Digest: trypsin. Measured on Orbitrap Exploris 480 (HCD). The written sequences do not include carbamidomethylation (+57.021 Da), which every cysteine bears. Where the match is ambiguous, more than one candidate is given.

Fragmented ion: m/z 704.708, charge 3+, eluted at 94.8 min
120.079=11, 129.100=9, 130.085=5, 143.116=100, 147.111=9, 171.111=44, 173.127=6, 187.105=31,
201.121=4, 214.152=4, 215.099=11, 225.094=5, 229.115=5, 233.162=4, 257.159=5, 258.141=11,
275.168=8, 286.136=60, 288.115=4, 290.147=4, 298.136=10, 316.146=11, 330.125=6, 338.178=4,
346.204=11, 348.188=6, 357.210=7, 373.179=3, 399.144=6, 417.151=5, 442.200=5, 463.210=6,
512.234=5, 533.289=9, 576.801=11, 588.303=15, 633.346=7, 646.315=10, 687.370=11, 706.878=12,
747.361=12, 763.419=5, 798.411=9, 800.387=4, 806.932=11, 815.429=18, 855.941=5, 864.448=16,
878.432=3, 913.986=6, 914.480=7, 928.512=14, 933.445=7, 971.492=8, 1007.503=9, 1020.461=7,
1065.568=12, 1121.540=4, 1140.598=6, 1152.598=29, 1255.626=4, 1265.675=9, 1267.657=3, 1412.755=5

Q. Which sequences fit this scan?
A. GLDVDSLFISHIQVNQAQK
Match confidence: 0.99

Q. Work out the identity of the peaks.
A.
120.079  imm. F
129.100  y1-H2O
130.085  y1-NH3
143.116  a2
147.111  y1
171.111  b2
173.127  int SL-CO
187.105  int DV-CO
201.121  int SL
215.099  int DV
225.094  int SH
229.115  int LD
257.159  y2-H2O
258.141  a3
275.168  y2
286.136  b3
298.136  int DSL-H2O
316.146  int DSL
330.125  int DVD
338.178  int ISH
346.204  y3
348.188  int SLF
442.200  int NQAQ
463.210  int DSLF
533.289  y9++
576.801  y10++
588.303  y5
633.346  y11++
687.370  y6
706.878  y12++
763.419  y13++
806.932  y14++
815.429  y7
855.941  y15-NH3++
864.448  y15++
913.986  y16++
914.480  y16++ isotope
928.512  y8
971.492  y17++
1065.568  y9
1152.598  y10
1265.675  y11
1412.755  y12

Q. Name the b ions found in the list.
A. b2 and b3.

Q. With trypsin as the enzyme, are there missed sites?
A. Zero missed sites.

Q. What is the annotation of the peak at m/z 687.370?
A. That peak, m/z 687.370, is y6: the last 6 residues (VNQAQK), charge 1+.

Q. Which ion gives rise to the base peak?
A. m/z 143.116, ion a2, the first 2 residues (GL), charge 1+, minus CO.